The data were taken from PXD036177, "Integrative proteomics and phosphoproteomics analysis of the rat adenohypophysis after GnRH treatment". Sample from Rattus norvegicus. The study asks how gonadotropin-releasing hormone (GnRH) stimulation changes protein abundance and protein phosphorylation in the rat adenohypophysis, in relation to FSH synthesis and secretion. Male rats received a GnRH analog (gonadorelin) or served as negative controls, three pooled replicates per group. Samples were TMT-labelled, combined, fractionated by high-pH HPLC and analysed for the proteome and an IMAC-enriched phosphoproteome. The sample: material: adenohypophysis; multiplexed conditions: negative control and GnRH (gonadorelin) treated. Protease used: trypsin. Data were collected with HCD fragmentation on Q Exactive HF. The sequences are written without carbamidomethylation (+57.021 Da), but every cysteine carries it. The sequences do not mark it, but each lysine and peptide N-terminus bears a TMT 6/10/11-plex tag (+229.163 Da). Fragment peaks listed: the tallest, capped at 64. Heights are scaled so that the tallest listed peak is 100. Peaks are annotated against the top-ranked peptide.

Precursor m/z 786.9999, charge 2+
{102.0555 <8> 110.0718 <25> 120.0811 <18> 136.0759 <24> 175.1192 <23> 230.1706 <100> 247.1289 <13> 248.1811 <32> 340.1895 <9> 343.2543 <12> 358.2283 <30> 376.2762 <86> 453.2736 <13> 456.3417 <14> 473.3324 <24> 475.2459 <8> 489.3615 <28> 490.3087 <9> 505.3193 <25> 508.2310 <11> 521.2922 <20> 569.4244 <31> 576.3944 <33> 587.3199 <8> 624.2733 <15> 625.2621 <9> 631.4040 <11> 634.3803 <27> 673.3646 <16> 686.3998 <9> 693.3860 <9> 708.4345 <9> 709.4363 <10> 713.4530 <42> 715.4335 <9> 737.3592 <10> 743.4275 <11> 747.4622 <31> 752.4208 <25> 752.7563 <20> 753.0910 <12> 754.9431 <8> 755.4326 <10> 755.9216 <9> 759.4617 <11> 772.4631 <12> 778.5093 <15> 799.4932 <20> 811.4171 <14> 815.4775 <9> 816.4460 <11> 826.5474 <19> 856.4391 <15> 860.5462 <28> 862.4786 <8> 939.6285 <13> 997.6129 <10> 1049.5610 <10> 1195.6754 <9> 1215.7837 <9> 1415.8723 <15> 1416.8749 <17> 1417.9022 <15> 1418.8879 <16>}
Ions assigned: y1 +K at 376.2762; y2 +L at 489.3615; y3 +S at 576.3944; y4 +H at 713.4530; y5 +L at 826.5474; y6 +L at 939.6285; y8 +YL at 1215.7837; b1 +Q at 358.2283; b2 +Y at 521.2922; b3 +L at 634.3803; b4 +L at 747.4622; b5 +L at 860.5462; b6 +H at 997.6129; b6-18^2 at 490.3087; imm(H) at 110.0718; imm(Y) at 136.0759; intact tag at 230.1706
Hits: {"QYLLLHSLK": "99%"}
Molecular formula: C69[13C]8H127N15[15N]2O17; Monoisotopic mass: 1571.9805 Da; Error: +3.0 ppm; Cleavages seen: 8 of 8; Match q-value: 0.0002